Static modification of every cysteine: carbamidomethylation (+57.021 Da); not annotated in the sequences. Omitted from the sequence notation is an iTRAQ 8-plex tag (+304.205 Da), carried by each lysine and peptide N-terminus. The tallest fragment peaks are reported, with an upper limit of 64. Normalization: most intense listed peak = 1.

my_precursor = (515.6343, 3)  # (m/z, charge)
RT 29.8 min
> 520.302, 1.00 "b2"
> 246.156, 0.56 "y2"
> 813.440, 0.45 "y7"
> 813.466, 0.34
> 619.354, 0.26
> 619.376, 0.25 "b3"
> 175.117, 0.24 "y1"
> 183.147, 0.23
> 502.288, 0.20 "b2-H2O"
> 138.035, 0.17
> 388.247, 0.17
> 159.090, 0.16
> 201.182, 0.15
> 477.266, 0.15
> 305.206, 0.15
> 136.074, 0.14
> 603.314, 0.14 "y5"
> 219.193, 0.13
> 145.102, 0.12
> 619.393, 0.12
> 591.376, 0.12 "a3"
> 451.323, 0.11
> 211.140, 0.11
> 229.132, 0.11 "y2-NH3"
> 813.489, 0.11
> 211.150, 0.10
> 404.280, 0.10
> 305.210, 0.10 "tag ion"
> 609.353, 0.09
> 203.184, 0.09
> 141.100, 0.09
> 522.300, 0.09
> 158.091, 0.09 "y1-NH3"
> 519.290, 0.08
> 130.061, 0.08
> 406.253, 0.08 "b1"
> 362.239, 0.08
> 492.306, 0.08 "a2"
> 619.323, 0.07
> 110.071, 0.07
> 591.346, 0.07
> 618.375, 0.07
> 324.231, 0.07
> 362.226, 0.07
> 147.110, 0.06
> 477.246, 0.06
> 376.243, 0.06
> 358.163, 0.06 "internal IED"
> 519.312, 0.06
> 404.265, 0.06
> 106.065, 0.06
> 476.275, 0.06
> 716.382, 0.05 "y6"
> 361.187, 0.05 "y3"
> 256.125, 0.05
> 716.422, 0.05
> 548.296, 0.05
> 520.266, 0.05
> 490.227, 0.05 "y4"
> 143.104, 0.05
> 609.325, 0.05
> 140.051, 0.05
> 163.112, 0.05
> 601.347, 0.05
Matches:
  TNVIPIIEDAR 0.99
Intensity explained: 43%
Backbone bonds with an ion: 10 of 10
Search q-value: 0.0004
Precursor neutral mass: 1543.881 Da
Order taken from the database: none

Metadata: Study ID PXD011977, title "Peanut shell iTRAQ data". Sample from Arachis hypogaea. Conditions of this sample: run type: fraction series; material: shell; extract: high-pH reversed-phase peptide fraction; itraq channels: mixed treatment conditions. Peptides were generated by digestion with trypsin. Measured on TripleTOF 5600.